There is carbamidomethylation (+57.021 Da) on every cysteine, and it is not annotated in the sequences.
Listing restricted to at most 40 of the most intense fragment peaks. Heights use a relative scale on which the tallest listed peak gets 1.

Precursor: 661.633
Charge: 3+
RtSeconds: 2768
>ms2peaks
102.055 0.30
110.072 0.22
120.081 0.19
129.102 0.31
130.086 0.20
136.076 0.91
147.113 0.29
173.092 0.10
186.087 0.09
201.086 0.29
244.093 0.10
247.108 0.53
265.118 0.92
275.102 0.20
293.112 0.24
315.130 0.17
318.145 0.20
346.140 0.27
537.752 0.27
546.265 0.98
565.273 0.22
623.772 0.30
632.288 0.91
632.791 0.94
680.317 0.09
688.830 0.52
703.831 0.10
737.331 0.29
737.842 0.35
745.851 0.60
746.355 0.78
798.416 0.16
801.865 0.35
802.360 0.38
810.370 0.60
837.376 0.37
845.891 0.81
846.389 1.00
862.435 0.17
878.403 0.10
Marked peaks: 102.055 a1; 120.081 F immonium; 136.076 Y immonium; 173.092 int(AE-CO); 201.086 int(AE); 244.093 y2-H2O; 265.118 a2; 275.102 b2-H2O; 293.112 b2; 315.130 int(AEN); 346.140 b3-H2O; 537.752 y9-NH3²⁺; 546.265 y9²⁺; 565.273 y4; 623.772 y11-NH3²⁺; 632.288 y11²⁺; 632.791 y11²⁺ isotope; 680.317 y12-NH3²⁺; 688.830 y12²⁺; 737.331 y13-NH3²⁺; 745.851 y13²⁺; 746.355 y13²⁺ isotope; 801.865 y14-NH3²⁺; 802.360 y14-NH3²⁺ isotope; 810.370 y14²⁺; 837.376 y15-NH3²⁺; 845.891 y15²⁺; 846.389 y15²⁺ isotope; 878.403 y7
Best match: EYAENIGDGRSPEFREN
Est. probability: 99%
Alternatives: none
Modifications: none
Elemental formula: C83H123N25O32
Monoisotopic mass: 1981.8766 Da
Intensity explained: 83%
Cleavages seen: 8 of 16
Source protein: Beta-catenin-like protein 1 (CTNNBL1, Q8WYA6)
Residues: 535-551
Organism: Homo sapiens
Neutral mass: 1981.877 Da

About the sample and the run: The sample was prepared from Homo sapiens. Conditions of this sample: method: Q Exactive, LC-MS/MS. Tandem mass spectra were obtained by HCD.